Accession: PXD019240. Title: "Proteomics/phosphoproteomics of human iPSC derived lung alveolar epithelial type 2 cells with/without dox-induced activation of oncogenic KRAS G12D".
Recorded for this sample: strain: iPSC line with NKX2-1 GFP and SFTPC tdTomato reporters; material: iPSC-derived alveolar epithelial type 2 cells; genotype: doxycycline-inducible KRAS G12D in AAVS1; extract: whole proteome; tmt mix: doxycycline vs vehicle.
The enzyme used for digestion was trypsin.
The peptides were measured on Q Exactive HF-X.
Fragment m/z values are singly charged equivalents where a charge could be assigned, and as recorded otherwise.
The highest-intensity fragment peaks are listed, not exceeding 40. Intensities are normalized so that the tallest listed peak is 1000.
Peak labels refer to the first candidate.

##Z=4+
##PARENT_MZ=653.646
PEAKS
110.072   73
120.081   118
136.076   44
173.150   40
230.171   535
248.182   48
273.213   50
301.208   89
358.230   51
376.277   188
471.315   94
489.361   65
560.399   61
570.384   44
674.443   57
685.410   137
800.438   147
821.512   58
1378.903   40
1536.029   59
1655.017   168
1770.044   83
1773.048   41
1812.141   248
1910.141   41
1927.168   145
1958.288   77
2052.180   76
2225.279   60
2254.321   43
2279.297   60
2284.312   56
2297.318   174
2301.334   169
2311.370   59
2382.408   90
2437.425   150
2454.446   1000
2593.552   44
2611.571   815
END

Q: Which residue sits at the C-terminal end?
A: K (lysine).

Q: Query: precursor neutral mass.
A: By the relation M = (m/z − 1.00728) × 4, M is 2610.555 Da.

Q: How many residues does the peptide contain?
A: A total of 15 residues.

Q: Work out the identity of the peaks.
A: 120.081: imm F, 230.171: cleaved tag, 273.213: a1, 301.208: b1, 358.230: b2, 376.277: y1, 471.315: b3, 489.361: y2, 560.399: y3, 570.384: b4, 674.443: y4, 685.410: b5, 800.438: b6, 821.512: y5, 1536.029: y7, 1773.048: b10-H2O, 1812.141: y9, 1910.141: y10-NH3, 1927.168: y10, 2052.180: b12, 2311.370: y14, 2611.571: precursor

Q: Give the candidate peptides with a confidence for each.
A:
1. [+229.1629]-AGLVDDFEK[+229.1629]K[+229.1629]FNALK[+229.1629] (near certain, 99%)

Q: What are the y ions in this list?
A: y1, y2, y3, y4, y5, y7, y9, y10 and y14.

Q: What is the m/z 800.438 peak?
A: The peak at m/z 800.438 is b6: the first 6 residues (AGLVDD), charge 1+.

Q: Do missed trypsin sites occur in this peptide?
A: Cleavage was missed after K9 and K10, for a total of 2.